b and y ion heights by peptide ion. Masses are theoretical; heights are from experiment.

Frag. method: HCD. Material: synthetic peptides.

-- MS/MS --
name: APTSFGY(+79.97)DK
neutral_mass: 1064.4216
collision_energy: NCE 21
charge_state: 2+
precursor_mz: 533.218
|mass/charge|RelativeIntensity [%]|ion|
|---:|---:|---:|
|147.113|3|y1+|
|169.097|19|b2+|
|262.140|3|y2+|
|270.145|14|b3+|
|355.133|3|y5++|
|357.177|6|b4+|
|449.173|20|y7++|
|497.700|100|y8++|
|504.245|8|b5+|
|505.169|2|y3+|
|562.191|31|y4+|
|709.259|28|y5+|
|796.291|33|y6+|
|897.339|49|y7+|
|919.323|6|b8+|
|994.392|1|y8+|

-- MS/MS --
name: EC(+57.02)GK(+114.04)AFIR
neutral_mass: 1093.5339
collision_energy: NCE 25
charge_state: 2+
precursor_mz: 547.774
|mass/charge|RelativeIntensity [%]|ion|
|---:|---:|---:|
|175.119|42|y1+|
|288.203|28|y2+|
|290.081|27|b2+|
|374.727|10|y5++|
|403.238|23|y6++|
|435.271|50|y3+|
|483.253|30|y7++|
|506.309|90|y4+|
|589.240|5|b4+|
|660.277|4|b5+|
|748.446|11|y5+|
|805.468|100|y6+|
|920.429|9|b7+|

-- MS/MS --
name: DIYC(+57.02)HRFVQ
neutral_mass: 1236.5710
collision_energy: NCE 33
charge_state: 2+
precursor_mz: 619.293
|mass/charge|RelativeIntensity [%]|ion|
|---:|---:|---:|
|147.076|100|y1+|
|229.118|83|b2+|
|246.145|21|y2+|
|343.690|21|y5++|
|392.182|17|b3+|
|423.190|50|b6++|
|423.706|54|y6++|
|496.724|54|b7++|
|505.237|79|y7++|
|546.258|25|b8++|
|549.314|38|y4+|
|561.779|12|y8++|
|686.373|67|y5+|
|845.372|8|b6+|
|846.404|71|y6+|
|992.441|8|b7+|
|1009.467|54|y7+|

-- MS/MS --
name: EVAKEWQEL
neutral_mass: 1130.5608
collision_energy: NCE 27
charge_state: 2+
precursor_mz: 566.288
|mass/charge|RelativeIntensity [%]|ion|
|---:|---:|---:|
|132.102|67|y1+|
|229.118|33|b2+|
|261.145|29|y2+|
|300.155|4|b3+|
|372.190|4|b6++|
|389.203|11|y3+|
|500.740|7|b8++|
|557.293|19|b5+|
|575.282|6|y4+|
|743.372|20|b6+|
|832.420|20|y6+|
|871.431|39|b7+|
|903.457|100|y7+|
|1000.473|27|b8+|

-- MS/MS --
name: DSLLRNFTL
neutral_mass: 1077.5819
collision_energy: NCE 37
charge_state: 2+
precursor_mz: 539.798
|mass/charge|RelativeIntensity [%]|ion|
|---:|---:|---:|
|132.102|49|y1+|
|203.066|31|b2+|
|233.150|39|y2+|
|316.150|15|b3+|
|423.727|2|b7++|
|429.234|3|b4+|
|474.251|3|b8++|
|494.261|2|y4+|
|585.336|31|b5+|
|650.362|59|y5+|
|699.378|73|b6+|
|763.446|100|y6+|
|846.447|44|b7+|
|876.530|42|y7+|
|947.495|15|b8+|
|963.562|2|y8+|

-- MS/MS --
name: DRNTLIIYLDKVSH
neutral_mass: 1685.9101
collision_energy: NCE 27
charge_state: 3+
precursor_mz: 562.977
|mass/charge|RelativeIntensity [%]|ion|
|---:|---:|---:|
|156.077|20|y1+|
|235.640|7|y4++|
|243.109|13|y2+|
|300.659|10|b5++|
|342.177|7|y3+|
|349.695|13|y6++|
|357.201|13|b6++|
|413.743|13|b7++|
|431.227|43|y7++|
|470.272|10|y4+|
|487.226|17|b4+|
|487.769|27|y8++|
|495.274|7|b8++|
|544.311|7|y9++|
|585.299|43|y5+|
|600.310|60|b5+|
|698.383|47|y6+|
|713.394|100|b6+|
|722.912|7|b12++|
|766.428|13|b13++|
|826.478|53|b7+|
|861.446|53|y7+|
|974.531|20|y8+|
|989.541|17|b8+|

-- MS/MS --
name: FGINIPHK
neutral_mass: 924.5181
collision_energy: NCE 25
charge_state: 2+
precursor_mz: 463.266
|mass/charge|RelativeIntensity [%]|ion|
|---:|---:|---:|
|147.113|15|y1+|
|205.097|37|b2+|
|284.172|12|y2+|
|304.679|2|y5++|
|318.181|12|b3+|
|361.221|37|y6++|
|381.224|100|y3+|
|389.732|37|y7++|
|432.224|20|b4+|
|494.309|18|y4+|
|545.308|12|b5+|
|608.352|74|y5+|
|642.361|1|b6+|
|721.436|30|y6+|
|778.457|67|y7+|

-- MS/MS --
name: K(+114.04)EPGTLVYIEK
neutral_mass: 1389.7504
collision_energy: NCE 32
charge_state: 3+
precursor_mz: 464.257
|mass/charge|RelativeIntensity [%]|ion|
|---:|---:|---:|
|147.113|19|y1+|
|276.155|42|y2+|
|276.655|6|y4++|
|326.189|4|y5++|
|372.188|26|b2+|
|389.239|37|y3+|
|469.241|2|b3+|
|510.292|5|y9++|
|526.262|13|b4+|
|552.303|100|y4+|
|627.310|40|b5+|
|651.371|58|y5+|
|740.394|30|b6+|
|764.455|12|y6+|
|839.462|4|b7+|
|865.503|4|y7+|
|922.524|5|y8+|
|1019.577|1|y9+|

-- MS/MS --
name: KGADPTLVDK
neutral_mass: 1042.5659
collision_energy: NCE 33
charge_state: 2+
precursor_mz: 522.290
|mass/charge|RelativeIntensity [%]|ion|
|---:|---:|---:|
|147.113|67|y1+|
|186.124|8|b2+|
|257.161|5|b3+|
|262.140|100|y2+|
|336.700|1|y6++|
|361.208|23|y3+|
|372.188|65|b4+|
|449.237|4|b9++|
|458.243|1|y9++|
|469.241|1|b5+|
|474.292|13|y4+|
|570.288|13|b6+|
|575.340|4|y5+|
|672.393|86|y6+|
|683.372|30|b7+|
|782.441|30|b8+|
|787.420|9|y7+|
|858.457|11|y8+|
|897.468|32|b9+|
|915.478|67|y9+|